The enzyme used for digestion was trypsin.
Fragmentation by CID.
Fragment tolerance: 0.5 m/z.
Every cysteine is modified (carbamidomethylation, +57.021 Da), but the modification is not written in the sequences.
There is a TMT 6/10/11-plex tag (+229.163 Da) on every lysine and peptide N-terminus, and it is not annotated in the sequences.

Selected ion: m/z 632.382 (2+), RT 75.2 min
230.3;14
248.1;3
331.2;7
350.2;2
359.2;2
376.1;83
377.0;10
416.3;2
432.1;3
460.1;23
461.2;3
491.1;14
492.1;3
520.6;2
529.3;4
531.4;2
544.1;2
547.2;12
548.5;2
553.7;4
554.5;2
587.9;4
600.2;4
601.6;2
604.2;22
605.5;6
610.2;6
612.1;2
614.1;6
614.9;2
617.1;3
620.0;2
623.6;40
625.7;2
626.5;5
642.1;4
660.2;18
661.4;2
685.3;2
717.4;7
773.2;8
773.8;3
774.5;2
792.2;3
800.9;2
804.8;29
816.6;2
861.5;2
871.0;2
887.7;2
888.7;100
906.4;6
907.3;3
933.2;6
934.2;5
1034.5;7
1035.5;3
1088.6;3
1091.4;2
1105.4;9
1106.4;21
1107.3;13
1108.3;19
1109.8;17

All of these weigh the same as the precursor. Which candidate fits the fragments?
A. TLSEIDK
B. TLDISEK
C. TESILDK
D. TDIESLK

Pick C, TESILDK.

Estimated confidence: confident, 99%
Peak identities: b1 (331.2) | y1 (376.1) | y1 iso1 (377.0) | a2 (432.1) | b2 (460.1) | b2 iso1 (461.2) | y2 (491.1) | y2 iso1 (492.1) | b3-H2O (529.3) | b3 (547.2) | y3 (604.2) | prec-H2O++ (623.6) | b4-H2O (642.1) | b4 (660.2) | y4 (717.4) | b5 (773.2) | b6 (888.7)